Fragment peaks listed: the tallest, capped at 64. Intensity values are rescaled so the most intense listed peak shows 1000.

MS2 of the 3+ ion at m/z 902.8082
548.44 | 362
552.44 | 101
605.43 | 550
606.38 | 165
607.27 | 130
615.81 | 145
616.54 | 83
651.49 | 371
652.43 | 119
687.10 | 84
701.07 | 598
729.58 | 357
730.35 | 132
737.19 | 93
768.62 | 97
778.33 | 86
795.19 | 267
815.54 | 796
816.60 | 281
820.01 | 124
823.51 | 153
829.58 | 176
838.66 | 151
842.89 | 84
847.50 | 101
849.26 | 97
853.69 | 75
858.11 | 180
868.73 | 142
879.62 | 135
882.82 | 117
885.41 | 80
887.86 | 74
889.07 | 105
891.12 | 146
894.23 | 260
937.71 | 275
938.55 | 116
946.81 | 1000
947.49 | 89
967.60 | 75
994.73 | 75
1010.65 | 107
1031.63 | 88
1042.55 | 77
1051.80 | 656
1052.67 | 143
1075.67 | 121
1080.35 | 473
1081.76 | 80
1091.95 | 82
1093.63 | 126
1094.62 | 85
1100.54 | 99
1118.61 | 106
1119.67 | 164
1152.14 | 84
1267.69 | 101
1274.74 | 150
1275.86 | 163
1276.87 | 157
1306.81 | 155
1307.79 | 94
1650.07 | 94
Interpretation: [TMTpro]-SC[Carbamidomethyl]PETLTHAVGMSESPIGPK[TMTpro]
Confidence: high, 99%
Modifications: a TMTpro tag on the N-terminus, carbamidomethylation on C2 and a TMTpro tag on K20
Elemental formula: C104[13C]14H194N26[15N]4O37S2
Theoretical neutral mass: 2705.4014 Da
Share of listed intensity explained: 70%
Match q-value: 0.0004
Precursor neutral mass: 2705.403 Da
What each peak is: {"y2": 548.44, "y3": 605.43, "y5": 815.54, "y7": 1031.63, "y8": 1118.61, "y10": 1306.81, "y14++": 858.11, "b2": 552.44, "b4": 778.33, "b5": 879.62, "b7": 1093.63, "b8++": 615.81, "b9++": 651.49, "b10++": 701.07, "b11++": 729.58, "b12++": 795.19, "b13++": 838.66, "b15++": 946.81, "b17++": 1051.80, "b18++": 1080.35, "y6-NH3": 885.41, "b7-H2O": 1075.67, "b13-H2O++": 829.58, "b14-H2O++": 894.23, "b15-H2O++": 937.71, "b17-H2O++": 1042.55, "b19-H2O++": 1119.67, "y3 13C": 606.38, "y5 13C": 816.60, "b7 13C": 1094.62, "y10 13C": 1307.79}

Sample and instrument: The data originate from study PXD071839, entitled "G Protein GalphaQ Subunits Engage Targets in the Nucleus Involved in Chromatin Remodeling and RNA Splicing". Biological source: Homo sapiens. Biotin labeling (500 µM, 1 h), streptavidin pulldown, on-bead trypsin digestion, TMT10plex labeling, high-pH reversed-phase fractionation into 8 fractions; nano-LC C18 on Orbitrap Fusion with multinotch SPS-MS3; Proteome Discoverer 2.4. The sample: strain: HEK293A; material: cells; extract: streptavidin pulldown of biotinylated proteins; multiplexed conditions: Galphaq(Q209L)-TurboID, Galphaq(wild type)-TurboID, TurboID-CaaX control. The peptides result from digestion with trypsin. Fragment spectra were generated by CID and measured on Orbitrap Fusion. The fragment scans are low resolution (about ±0.5 m/z).